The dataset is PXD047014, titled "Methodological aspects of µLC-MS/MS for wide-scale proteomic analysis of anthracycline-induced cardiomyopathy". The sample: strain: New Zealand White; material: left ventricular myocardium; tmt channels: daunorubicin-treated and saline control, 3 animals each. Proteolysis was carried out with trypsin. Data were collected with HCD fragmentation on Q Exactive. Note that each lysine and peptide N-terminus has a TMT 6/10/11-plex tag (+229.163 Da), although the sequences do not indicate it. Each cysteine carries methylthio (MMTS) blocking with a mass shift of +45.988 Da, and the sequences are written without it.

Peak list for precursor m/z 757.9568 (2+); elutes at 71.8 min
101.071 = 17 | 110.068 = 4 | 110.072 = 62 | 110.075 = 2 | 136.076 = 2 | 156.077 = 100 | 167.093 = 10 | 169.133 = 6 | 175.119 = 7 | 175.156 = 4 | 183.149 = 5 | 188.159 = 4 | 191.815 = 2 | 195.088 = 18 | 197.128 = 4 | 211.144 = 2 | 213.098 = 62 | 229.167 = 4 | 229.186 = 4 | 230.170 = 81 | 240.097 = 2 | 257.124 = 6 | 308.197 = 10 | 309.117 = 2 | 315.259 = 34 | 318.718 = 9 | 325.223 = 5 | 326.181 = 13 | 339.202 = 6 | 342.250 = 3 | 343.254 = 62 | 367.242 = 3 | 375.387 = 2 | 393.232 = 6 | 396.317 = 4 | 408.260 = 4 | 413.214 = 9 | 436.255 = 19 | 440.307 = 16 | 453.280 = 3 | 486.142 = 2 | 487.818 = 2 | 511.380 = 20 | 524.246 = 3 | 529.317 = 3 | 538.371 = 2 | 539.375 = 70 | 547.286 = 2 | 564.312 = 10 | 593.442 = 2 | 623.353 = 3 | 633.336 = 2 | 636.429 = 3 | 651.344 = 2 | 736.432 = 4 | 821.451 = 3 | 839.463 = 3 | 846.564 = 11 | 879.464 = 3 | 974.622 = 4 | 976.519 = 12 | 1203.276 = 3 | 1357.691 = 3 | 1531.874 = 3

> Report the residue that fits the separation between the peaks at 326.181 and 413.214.
Taking the difference yields 87.033, in agreement with serine (S), residue mass 87.032.

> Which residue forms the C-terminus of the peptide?
It is histidine (H).

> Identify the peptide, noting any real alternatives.
LPVPPLQQSLGH, good

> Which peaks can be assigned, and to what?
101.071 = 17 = immonium Q | 110.068 = 4 = unassigned | 110.072 = 62 = immonium H | 110.075 = 2 = unassigned | 136.076 = 2 = unassigned | 156.077 = 100 = y1 | 167.093 = 10 = unassigned | 169.133 = 6 = internal-PV-CO | 175.119 = 7 = unassigned | 175.156 = 4 = unassigned | 183.149 = 5 = internal-PL-CO | 188.159 = 4 = unassigned | 191.815 = 2 = unassigned | 195.088 = 18 = y2-H2O | 197.128 = 4 = internal-PV | 211.144 = 2 = internal-PL | 213.098 = 62 = y2 | 229.167 = 4 = unassigned | 229.186 = 4 = unassigned | 230.170 = 81 = cleaved tag | 240.097 = 2 = unassigned | 257.124 = 6 = internal-QQ | 308.197 = 10 = internal-PPL | 309.117 = 2 = unassigned | 315.259 = 34 = a1 | 318.718 = 9 = unassigned | 325.223 = 5 = unassigned | 326.181 = 13 = y3 | 339.202 = 6 = internal-PLQ | 342.250 = 3 = unassigned | 343.254 = 62 = b1 | 367.242 = 3 = unassigned | 375.387 = 2 = unassigned | 393.232 = 6 = unassigned | 396.317 = 4 = unassigned | 408.260 = 4 = unassigned | 413.214 = 9 = y4 | 436.255 = 19 = internal-PPLQ | 440.307 = 16 = b2 | 453.280 = 3 = unassigned | 486.142 = 2 = unassigned | 487.818 = 2 = unassigned | 511.380 = 20 = a3 | 524.246 = 3 = y5-NH3 | 529.317 = 3 = unassigned | 538.371 = 2 = unassigned | 539.375 = 70 = b3 | 547.286 = 2 = unassigned | 564.312 = 10 = internal-PPLQQ | 593.442 = 2 = unassigned | 623.353 = 3 = unassigned | 633.336 = 2 = unassigned | 636.429 = 3 = b4 | 651.344 = 2 = internal-PPLQQS | 736.432 = 4 = unassigned | 821.451 = 3 = unassigned | 839.463 = 3 = unassigned | 846.564 = 11 = b6 | 879.464 = 3 = y8 | 974.622 = 4 = b7 | 976.519 = 12 = y9 | 1203.276 = 3 = unassigned | 1357.691 = 3 = unassigned | 1531.874 = 3 = unassigned